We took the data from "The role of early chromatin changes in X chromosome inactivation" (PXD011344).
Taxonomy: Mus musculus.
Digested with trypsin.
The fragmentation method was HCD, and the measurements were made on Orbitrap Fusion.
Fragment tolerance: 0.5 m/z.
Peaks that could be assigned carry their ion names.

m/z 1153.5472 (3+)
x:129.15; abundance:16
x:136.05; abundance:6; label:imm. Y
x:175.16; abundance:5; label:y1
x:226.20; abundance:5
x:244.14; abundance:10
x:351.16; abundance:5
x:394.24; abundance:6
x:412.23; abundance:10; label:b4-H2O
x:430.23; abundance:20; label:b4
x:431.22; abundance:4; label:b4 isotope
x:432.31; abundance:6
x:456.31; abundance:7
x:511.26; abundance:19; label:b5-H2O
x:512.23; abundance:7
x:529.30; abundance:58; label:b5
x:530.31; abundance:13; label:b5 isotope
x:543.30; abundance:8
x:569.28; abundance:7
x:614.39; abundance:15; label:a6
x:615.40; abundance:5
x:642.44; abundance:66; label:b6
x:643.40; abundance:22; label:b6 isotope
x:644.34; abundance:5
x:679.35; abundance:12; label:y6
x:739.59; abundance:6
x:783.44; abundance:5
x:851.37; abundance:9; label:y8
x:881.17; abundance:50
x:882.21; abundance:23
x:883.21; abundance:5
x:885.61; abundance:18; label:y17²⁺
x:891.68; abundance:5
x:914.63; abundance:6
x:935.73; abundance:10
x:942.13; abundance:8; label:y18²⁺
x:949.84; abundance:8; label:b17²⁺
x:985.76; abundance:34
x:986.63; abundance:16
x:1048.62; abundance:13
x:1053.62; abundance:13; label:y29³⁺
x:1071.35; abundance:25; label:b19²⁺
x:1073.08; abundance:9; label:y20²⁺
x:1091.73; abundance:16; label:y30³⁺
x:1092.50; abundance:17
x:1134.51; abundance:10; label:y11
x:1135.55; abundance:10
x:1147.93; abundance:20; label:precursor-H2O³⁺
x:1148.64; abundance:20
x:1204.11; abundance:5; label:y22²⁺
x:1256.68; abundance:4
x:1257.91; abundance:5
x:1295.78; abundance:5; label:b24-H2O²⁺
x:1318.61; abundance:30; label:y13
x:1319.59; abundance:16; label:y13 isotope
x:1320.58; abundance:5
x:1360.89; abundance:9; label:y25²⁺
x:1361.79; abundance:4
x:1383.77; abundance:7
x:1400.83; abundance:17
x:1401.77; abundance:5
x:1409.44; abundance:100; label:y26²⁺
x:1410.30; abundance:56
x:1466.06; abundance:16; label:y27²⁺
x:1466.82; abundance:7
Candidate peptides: {"ADDKVLPGQQYVYVLHANEPSPGEGDSNCVTR": "90%"}
Modified residues: none
Mass error: -0.3 ppm
Matched intensity: 58%
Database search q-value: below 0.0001
From protein: Ceruloplasmin (Cp, Q61147)
Species: Mus musculus
Neutral mass: 3457.620 Da